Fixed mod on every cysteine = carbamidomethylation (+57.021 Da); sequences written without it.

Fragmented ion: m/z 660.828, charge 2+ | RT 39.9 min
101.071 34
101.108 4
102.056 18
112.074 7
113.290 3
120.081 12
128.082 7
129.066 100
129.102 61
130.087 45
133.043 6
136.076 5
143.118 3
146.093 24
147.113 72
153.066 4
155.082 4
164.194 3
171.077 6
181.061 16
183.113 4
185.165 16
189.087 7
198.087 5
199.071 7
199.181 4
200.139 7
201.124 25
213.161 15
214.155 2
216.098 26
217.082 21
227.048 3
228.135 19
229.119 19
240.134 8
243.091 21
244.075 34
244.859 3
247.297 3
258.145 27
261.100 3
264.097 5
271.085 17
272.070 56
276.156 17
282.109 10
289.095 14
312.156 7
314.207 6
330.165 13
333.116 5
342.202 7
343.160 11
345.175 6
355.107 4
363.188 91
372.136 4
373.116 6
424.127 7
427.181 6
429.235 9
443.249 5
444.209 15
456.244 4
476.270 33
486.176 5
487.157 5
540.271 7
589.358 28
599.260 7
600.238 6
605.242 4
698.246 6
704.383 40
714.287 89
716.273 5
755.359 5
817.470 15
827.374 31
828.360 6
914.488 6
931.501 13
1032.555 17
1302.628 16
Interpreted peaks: y1 +K = 147.113; y2 +E = 276.156; y3 +S = 363.188; y4 +L = 476.270; y5 +L = 589.358; y6 +D = 704.383; y7 +L = 817.470; y8 +N = 931.501; y9 +T = 1032.555; b2 +QC = 289.095; y1-H2O = 129.102; y1-NH3 = 130.087; y2-H2O = 258.145; y3-H2O = 345.175; y8-NH3 = 914.488; b2-H2O = 271.085; b2-NH3 = 272.070; b3-H2O = 372.136; b3-NH3 = 373.116; b4-H2O = 486.176; b4-NH3 = 487.157; b5-H2O = 599.260; b5-NH3 = 600.238; b6-H2O = 714.287; b7-H2O = 827.374; b7-NH3 = 828.360; a1 = 101.071; a2 = 261.100; internal-LS-H2O = 183.113; internal-SE-CO = 189.087; internal-TN-H2O = 198.087; internal-SE-H2O = 199.071; internal-NL-CO = 200.139; internal-LS = 201.124; internal-TN = 216.098; internal-SE = 217.082; internal-NL = 228.135; internal-LD = 229.119; internal-LSE-H2O = 312.156; internal-LLS = 314.207; internal-LSE = 330.165; internal-LDL = 342.202; internal-NLD = 343.160; internal-DLLS = 429.235; internal-LLSE = 443.249; internal-TNLD = 444.209; internal-NLDL = 456.244; immonium K = 101.108; immonium E = 102.056; immonium C(cam) = 133.043
Putative IDs:
1. QCTNLDLLSEK - 99%
Chemical formula: C54H93N15O21S
Monoisotopic mass: 1319.6391 Da
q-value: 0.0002
Residues the ladder does not order: Q1-C2

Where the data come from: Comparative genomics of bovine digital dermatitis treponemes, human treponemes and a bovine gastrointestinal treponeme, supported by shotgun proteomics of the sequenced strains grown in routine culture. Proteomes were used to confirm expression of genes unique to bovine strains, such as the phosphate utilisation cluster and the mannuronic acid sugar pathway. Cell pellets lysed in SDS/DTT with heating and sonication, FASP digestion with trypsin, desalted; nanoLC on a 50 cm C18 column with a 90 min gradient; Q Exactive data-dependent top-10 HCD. Sample conditions: organism: Treponema pedis; material: cell pellet. Digested with trypsin. Recorded on Q Exactive.